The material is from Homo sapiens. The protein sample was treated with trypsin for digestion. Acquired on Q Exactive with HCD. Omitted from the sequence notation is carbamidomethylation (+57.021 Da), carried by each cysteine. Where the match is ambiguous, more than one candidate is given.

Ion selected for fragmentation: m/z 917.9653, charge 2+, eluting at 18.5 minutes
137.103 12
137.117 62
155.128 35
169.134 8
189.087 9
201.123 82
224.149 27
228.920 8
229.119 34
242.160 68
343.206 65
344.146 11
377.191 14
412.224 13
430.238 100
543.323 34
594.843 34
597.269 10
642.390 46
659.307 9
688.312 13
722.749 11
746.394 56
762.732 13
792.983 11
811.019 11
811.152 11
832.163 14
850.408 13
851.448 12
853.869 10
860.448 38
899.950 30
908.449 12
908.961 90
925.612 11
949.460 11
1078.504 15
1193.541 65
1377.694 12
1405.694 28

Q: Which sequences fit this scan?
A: DLDTSDR(+10)K(+8)EDVLSTSK(+8) - 99%

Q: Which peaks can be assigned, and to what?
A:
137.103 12 ?
137.117 62 y1-H2O
155.128 35 y1
169.134 8 ?
189.087 9 internal TS
201.123 82 a2
224.149 27 y2-H2O
228.920 8 ?
229.119 34 b2
242.160 68 y2
343.206 65 y3
344.146 11 b3
377.191 14 ?
412.224 13 y4-H2O
430.238 100 y4
543.323 34 y5
594.843 34 y10^2
597.269 10 b10^2
642.390 46 y6
659.307 9 ?
688.312 13 ?
722.749 11 ?
746.394 56 y13^2
762.732 13 ?
792.983 11 ?
811.019 11 ?
811.152 11 ?
832.163 14 ?
850.408 13 ?
851.448 12 y15-H2O^2
853.869 10 ?
860.448 38 y15^2
899.950 30 ?
908.449 12 ?
908.961 90 parent-H2O^2
925.612 11 ?
949.460 11 b8
1078.504 15 b9
1193.541 65 b10
1377.694 12 a12
1405.694 28 b12